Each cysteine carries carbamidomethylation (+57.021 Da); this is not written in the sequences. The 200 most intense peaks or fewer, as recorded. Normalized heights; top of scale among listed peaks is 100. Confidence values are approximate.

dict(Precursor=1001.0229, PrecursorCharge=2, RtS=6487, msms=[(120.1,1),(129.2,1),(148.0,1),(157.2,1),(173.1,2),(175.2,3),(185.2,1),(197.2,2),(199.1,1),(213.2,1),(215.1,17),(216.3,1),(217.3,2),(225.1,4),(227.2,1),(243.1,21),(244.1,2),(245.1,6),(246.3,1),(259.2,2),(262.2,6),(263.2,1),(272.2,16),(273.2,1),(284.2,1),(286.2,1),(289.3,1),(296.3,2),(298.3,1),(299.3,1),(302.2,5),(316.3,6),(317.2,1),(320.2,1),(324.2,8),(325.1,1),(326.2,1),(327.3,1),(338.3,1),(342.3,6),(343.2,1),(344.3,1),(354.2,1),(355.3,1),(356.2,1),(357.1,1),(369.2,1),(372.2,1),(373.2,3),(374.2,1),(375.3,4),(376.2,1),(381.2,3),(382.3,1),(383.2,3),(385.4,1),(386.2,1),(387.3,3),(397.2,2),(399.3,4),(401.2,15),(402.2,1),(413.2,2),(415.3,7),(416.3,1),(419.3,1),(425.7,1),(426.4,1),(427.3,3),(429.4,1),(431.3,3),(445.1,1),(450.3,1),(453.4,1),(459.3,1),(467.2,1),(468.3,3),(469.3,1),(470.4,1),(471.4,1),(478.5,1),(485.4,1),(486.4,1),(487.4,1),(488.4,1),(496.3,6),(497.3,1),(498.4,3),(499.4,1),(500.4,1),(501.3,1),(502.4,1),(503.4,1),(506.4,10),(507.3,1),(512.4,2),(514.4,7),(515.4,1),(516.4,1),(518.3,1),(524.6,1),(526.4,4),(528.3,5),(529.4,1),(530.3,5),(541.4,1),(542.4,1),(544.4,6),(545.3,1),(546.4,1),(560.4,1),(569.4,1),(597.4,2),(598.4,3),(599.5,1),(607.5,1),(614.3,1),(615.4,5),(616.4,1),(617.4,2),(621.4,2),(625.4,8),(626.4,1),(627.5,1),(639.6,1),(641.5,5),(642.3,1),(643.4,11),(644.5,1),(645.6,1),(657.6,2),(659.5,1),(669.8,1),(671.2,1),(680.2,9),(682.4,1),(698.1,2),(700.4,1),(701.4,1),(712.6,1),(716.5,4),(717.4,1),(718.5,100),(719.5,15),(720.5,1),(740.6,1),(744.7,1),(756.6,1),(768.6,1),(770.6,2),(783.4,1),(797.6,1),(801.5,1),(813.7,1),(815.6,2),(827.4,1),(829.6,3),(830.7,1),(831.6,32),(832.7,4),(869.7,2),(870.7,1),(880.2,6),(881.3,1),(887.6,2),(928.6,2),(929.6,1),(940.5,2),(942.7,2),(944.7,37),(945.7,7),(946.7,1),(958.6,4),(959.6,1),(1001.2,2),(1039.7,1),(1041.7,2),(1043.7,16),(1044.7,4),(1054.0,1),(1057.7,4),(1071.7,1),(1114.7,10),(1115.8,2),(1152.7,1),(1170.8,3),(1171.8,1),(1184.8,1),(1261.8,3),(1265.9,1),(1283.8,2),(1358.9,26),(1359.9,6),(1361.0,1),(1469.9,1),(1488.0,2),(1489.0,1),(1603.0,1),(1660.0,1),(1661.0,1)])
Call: EIVGDEPFAVLLPDMLSR
Confidence: secure
Modified residues: none
Calculated mass: 2000.0289 Da
Matched intensity: 64%
Bonds covered: 16 of 17
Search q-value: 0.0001
From protein: UTP--glucose-1-phosphate uridylyltransferase (galU, A0A2N9AP30)
Precursor neutral mass: 2000.031 Da
Stretches of unproven order: E1-I2
Assignments:
y1 175.2
y2 262.2
y3 375.3
y4 506.4
y5 621.4
y6 718.5
y7 831.6
y8 944.7
y9 1043.7
y10 1114.7
y11 1261.8
y12 1358.9
y12++ 680.2
y16++ 880.2
b2 243.1
b3 342.3
b4 399.3
b5 514.4
b6 643.4
b9 958.6
b10 1057.7
b11 1170.8
y2-NH3 245.1
b3-H2O 324.2
b4-H2O 381.2
b5-H2O 496.3
b6-H2O 625.4
b8-H2O 869.7
b9-H2O 940.5
a2 215.1
a6 615.4
y3 isotope 376.2
b4-H2O isotope 382.3
b5-H2O isotope 497.3
y4 isotope 507.3
b5 isotope 515.4
b6-H2O isotope 626.4
b6 isotope 644.5
y6 isotope 719.5
y7 isotope 832.7
b8-H2O isotope 870.7
y8 isotope 945.7
b9 isotope 959.6
y9 isotope 1044.7
y10 isotope 1115.8
b11 isotope 1171.8
y12 isotope 1359.9

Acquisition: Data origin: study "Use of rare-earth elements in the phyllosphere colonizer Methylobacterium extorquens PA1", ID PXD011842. Origin (species): Methylorubrum extorquens PA1. Experimental condition: strain: PA1; material: bacterial cells. The proteins had been digested by trypsin. Tandem mass spectra were obtained on Orbitrap Fusion by means of HCD fragmentation. Fragments were measured at unit resolution, so match them within 0.5 m/z.